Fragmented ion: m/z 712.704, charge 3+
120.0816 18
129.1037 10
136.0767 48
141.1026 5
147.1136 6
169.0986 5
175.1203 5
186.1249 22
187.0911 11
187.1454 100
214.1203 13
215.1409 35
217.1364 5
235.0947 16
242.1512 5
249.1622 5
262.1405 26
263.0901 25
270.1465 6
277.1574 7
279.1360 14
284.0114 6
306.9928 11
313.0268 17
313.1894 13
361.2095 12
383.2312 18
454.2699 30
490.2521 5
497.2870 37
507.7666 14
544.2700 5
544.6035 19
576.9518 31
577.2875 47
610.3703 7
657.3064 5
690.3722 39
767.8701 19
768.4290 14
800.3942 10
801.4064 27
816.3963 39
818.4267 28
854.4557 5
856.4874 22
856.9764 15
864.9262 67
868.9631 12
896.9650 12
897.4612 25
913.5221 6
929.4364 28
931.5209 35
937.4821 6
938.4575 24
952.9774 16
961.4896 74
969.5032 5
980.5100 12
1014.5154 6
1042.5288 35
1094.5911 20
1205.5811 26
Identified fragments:
y1 147.1136
y2 262.1405
y3 361.2095
y4 490.2521
y5 577.2875
y6 690.3722
y7 818.4267
y8 931.5209
y9 1094.5911
y15 2+ 896.9650
y16 2+ 961.4896
b2 215.1409
b7 800.3942
b8 929.4364
b9 1042.5288
b10 1205.5811
y1-H2O 129.1037
y7-NH3 801.4064
y8-H2O 913.5221
y16-NH3 2+ 952.9774
a2 187.1454
internal-IQ 242.1512
internal-IY-CO 249.1622
internal-IY 277.1574
immonium Y 136.0767
y15 2+ iso1 897.4612
Top candidate: TLEGERNQ(deam)IYIQLSEVDK [very likely, 85%]; TLEGERN(deam)QIYIQLSEVDK [long shot, 10%]
Formula: C92H150N24O34
Calculated monoisotopic mass: 2135.0746 Da
Backbone bonds with an ion: 13 of 17
Measured neutral mass: 2135.090 Da

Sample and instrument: Sample species: Homo sapiens. The proteins were cleaved with trypsin. Acquired with HCD fragmentation.